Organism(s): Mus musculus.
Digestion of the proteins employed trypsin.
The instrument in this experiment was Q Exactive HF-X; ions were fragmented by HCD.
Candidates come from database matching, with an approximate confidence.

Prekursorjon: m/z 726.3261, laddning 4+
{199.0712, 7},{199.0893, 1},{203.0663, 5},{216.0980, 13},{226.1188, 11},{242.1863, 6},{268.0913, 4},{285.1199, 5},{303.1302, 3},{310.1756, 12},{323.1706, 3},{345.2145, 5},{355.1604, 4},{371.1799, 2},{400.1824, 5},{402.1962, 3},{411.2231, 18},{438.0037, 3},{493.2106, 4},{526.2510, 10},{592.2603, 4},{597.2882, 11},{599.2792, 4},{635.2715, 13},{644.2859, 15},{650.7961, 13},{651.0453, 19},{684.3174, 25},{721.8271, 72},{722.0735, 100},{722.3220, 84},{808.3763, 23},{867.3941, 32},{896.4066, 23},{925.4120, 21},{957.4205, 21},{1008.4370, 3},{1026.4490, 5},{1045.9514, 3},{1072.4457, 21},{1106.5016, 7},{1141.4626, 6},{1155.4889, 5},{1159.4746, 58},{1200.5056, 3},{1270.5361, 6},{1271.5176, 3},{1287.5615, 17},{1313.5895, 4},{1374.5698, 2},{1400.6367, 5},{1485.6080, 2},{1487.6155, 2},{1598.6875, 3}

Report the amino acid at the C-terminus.
K = lysine.

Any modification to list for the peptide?
None to report.

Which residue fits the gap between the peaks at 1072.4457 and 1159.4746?
Delta = 87.0289; match: serine (S) (residue mass 87.0320).

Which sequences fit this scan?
{"QSSPQERETEDSQLKSDASDSADTYK": "high"}

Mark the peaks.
[(310.18, "y2"), (411.22, "y3"), (526.25, "y4"), (597.29, "y5"), (684.32, "y6"), (957.42, "y9"), (1072.45, "y10"), (1159.47, "y11"), (1400.64, "y13"), (867.39, "y23^3"), (650.80, "y23^4"), (896.41, "y24^3"), (925.41, "y25^3"), (216.10, "b2"), (303.13, "b3"), (400.18, "b4"), (1287.56, "b11"), (644.29, "b11^2"), (1374.57, "b12"), (808.38, "b14^2"), (1141.46, "y11-H2O"), (199.07, "b2-NH3"), (285.12, "b3-H2O"), (1026.45, "b9-NH3"), (1155.49, "b10-NH3"), (1270.54, "b11-NH3"), (635.27, "b11-H2O^2"), (1485.61, "b13-NH3"), (1598.69, "b14-NH3"), (721.83, "p-H2O^4"), (722.07, "p-NH3^4"), (203.07, "int. DS"), (226.12, "int. PQ"), (242.19, "int. LK"), (355.16, "int. PQE"), (402.20, "int. KSDA"), (651.05, "y23^4 13C"), (722.32, "p-NH3^4 13C")]